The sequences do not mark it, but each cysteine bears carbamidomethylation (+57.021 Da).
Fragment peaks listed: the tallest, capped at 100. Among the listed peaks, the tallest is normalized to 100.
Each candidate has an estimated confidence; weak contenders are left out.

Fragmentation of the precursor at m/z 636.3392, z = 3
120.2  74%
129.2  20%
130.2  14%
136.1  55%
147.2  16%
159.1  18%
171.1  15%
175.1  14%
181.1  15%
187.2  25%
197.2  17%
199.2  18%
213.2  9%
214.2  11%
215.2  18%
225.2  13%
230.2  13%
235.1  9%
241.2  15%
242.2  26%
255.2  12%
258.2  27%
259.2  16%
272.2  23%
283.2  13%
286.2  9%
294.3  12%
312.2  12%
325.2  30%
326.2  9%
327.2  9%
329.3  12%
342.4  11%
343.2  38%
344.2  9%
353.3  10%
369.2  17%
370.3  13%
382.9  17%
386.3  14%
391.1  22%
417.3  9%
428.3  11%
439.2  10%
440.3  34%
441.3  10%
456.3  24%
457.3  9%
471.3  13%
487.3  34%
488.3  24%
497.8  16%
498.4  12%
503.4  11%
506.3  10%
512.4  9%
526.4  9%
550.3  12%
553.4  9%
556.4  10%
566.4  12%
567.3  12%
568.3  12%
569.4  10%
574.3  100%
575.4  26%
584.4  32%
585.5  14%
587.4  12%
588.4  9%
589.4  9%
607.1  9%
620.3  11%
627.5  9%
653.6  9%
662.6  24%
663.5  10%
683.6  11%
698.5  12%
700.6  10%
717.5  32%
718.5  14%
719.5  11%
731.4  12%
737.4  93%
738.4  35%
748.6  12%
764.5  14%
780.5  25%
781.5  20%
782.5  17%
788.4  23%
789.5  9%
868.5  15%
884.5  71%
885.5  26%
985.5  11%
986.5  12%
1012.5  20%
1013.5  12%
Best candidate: LTQIQPTLQFYSTNPR
Probability: 99%
PTMs: none
Theoretical neutral mass: 1905.9949 Da
Bonds covered: 12 of 15
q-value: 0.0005
Precursor neutral mass: 1905.996 Da
Residues whose order the peaks leave open: L1-T2, P6-L8
Ion assignments: F immonium = 120.2, Y immonium = 136.1, y1 = 175.1, a2 = 187.2, b2-H2O = 197.2, b2 = 215.2, y2-NH3 = 255.2, y2 = 272.2, b3-H2O = 325.2, b3 = 343.2, y3-NH3 or y6++ = 369.2, y3 = 386.3, b4 = 456.3, b4 isotope = 457.3, y4 = 487.3, b9++ = 512.4, b5-H2O = 566.4, b5-NH3 = 567.3, y5 = 574.3, y5 isotope = 575.4, b5 = 584.4, b5 isotope = 585.5, y11++ = 662.6, y12-H2O++ = 717.5, y6 = 737.4, y6 isotope = 738.4, b7-H2O = 764.5, y7 = 884.5, y7 isotope = 885.5, y8 = 1012.5, y8 isotope = 1013.5

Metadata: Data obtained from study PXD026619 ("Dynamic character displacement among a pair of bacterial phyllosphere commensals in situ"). Species listed for the study: Rhizobium sp. Leaf68 and Sphingomonas sp. Leaf257. Cell pellets lysed in urea with sonication, reduced, alkylated, trypsin digested, C18 desalted; analysed by nanoUPLC on Orbitrap Fusion Tribrid, 3% ACN/0.1% FA resolubilization. Digestion of the proteins employed trypsin. Data were collected with HCD fragmentation on Orbitrap Fusion. Low-resolution MS/MS; allow 0.5 m/z on fragment masses.